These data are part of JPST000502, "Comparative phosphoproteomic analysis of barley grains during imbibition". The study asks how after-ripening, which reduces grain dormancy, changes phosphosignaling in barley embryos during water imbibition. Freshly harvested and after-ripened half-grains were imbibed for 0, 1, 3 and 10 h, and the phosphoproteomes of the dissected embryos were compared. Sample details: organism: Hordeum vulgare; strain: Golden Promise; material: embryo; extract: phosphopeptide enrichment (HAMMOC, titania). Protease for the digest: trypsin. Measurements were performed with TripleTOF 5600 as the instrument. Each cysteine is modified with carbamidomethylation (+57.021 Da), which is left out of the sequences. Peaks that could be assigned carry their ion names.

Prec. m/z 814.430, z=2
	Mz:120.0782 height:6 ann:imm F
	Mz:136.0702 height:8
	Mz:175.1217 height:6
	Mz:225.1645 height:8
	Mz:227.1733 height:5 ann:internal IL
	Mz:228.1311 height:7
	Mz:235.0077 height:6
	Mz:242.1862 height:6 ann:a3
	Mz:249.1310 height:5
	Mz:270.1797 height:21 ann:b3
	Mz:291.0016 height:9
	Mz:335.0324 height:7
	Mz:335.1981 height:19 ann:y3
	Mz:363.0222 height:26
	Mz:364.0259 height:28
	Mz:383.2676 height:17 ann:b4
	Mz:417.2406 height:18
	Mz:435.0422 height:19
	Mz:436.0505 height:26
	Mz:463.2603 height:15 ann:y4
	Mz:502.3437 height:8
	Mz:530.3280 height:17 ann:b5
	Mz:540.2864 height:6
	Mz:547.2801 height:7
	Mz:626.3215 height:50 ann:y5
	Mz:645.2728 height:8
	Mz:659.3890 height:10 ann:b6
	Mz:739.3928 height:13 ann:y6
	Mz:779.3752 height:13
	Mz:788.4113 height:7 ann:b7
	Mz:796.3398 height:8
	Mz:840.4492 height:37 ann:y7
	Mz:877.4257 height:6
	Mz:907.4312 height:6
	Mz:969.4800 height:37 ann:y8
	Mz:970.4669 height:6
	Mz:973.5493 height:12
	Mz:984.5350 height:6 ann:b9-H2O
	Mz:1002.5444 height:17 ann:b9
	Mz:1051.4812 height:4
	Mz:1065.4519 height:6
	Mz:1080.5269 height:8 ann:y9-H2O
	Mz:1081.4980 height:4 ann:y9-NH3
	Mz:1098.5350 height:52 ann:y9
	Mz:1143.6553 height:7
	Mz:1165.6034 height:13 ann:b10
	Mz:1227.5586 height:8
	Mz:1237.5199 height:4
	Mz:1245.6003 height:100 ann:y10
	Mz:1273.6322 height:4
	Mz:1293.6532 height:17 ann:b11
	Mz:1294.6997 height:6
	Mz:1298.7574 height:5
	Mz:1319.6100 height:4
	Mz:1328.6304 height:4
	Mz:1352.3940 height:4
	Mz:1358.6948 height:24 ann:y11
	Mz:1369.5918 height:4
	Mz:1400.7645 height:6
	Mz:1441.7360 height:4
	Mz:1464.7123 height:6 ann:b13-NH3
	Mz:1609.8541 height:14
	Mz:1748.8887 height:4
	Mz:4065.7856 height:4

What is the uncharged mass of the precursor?
Neutral mass = 2 × (m/z − 1.00728) = 1626.845 Da.

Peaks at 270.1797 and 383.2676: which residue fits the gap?
The peaks are 113.0879 apart, matching leucine or isoleucine (L/I) with residue mass 113.0841.

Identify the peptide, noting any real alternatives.
GVILFEETLYQSTK (secure, 99%)

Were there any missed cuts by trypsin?
It has none.

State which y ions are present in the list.
y3, y4, y5, y6, y7, y8, y9, y10 and y11.